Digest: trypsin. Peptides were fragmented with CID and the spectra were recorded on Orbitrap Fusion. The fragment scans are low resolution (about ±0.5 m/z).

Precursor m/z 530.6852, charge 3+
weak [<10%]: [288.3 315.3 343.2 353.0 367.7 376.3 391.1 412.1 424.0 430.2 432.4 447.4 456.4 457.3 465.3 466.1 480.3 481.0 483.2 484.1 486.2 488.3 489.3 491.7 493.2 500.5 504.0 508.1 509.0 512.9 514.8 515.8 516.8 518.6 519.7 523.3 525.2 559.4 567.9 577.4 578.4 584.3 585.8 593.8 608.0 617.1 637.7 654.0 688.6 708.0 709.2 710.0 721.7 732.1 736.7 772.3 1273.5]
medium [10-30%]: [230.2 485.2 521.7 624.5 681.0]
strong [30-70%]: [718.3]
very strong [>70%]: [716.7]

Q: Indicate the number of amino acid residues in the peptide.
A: 7 amino acid residues.

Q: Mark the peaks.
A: 624.5 [y6++], 567.9 [y5++], 608.0 [b6++], 376.3 [y1], 504.0 [y4++], 343.2 [b1], 456.4 [b2], 315.3 [a1], 424.0 [y3++]

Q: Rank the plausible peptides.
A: [TMT6plex]-IIQC[Carbamidomethyl]LK[TMT6plex]K[TMT6plex] [0.99]

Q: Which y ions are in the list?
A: y1, y3, y4, y5 and y6.

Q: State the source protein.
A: Lon protease homolog, mitochondrial (LONP1, P36776), residues 573 to 579.

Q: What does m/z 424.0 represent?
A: Identity of m/z 424.0: y3++ - the last 3 residues (LKK), charge 2+.

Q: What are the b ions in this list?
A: b1, b2 and b6.